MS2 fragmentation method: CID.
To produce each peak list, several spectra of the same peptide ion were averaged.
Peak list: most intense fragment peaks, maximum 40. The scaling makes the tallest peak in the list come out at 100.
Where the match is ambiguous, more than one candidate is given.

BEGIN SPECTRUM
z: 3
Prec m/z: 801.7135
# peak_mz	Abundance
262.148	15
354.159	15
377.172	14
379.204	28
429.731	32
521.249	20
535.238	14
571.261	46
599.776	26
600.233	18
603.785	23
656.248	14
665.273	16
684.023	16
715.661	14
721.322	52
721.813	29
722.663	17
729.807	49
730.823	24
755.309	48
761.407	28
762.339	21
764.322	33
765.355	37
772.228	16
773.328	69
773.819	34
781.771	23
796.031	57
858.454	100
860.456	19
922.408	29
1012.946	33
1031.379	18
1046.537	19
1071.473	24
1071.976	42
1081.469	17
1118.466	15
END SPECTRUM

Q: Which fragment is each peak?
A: 262.148: y2+; 377.172: y3+; 761.407: y7+; 858.454: y8+; 429.731: y8++; 1046.537: y10+; 603.785: y11++; 1012.946: y19++; 1081.469: y20++; 721.322: y20+++; 379.204: b3+; 922.408: b8+; 535.238: b9++; 729.807: b13++; 773.328: b14++; 1071.473: b20++; 764.322: b14-H2O++; 796.031: p-NH3+++; 773.819: b14++ isotope; 1071.976: b20++ isotope

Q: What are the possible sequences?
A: LQHPHHGDFAGC[+57.0215]TSPTGLLDSR
Confidence: 99%